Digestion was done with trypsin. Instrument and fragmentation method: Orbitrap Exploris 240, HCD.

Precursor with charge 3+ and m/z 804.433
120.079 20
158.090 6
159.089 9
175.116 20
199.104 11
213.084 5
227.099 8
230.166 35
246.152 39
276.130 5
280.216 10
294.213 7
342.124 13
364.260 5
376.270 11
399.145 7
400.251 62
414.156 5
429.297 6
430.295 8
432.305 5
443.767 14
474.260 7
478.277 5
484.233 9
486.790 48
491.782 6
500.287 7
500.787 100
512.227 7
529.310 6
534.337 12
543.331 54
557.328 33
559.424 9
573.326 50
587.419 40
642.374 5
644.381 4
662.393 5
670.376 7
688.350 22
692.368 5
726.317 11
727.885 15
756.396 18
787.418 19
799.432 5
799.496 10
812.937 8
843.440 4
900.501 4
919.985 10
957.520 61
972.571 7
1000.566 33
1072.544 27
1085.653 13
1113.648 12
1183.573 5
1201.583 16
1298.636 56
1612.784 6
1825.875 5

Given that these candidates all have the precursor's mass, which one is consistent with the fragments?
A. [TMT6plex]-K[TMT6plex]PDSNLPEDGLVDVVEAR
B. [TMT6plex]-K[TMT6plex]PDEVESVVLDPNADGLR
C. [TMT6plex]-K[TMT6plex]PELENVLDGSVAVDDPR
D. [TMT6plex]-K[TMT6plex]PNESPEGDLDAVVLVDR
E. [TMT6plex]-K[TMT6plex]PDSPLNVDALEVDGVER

The peptide is [TMT6plex]-K[TMT6plex]PDSNLPEDGLVDVVEAR (A). Series b and y, matched ions: 25 for A, 5 for B, 3 for C, 4 for D and 7 for E.

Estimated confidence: 0.99
Peak assignments: y1 175.116; y2 246.152; y4 474.260; y5 573.326; y6 688.350; y7 787.418; y8 900.501; y9 957.520; y10 1072.544; y11 1201.583; y12 1298.636; y15 1612.784; b1 587.419; b1(2+) 294.213; b3 799.496; b3(2+) 400.251; b4(2+) 443.767; b5 1000.566; b5(2+) 500.787; b6 1113.648; b6(2+) 557.328; b8(2+) 670.376; b9(2+) 727.885; b10(2+) 756.396; b11(2+) 812.937; b13(2+) 919.985; y1-NH3 158.090; y11-H2O 1183.573; b5-H2O(2+) 491.782; a1 559.424; a5 972.571; a6 1085.653; internal PE-CO 199.104; internal PD 213.084; internal PE 227.099; internal PED 342.124; internal PEDG 399.145; internal PDSN 414.156; internal PEDGL 512.227; tag ion 230.166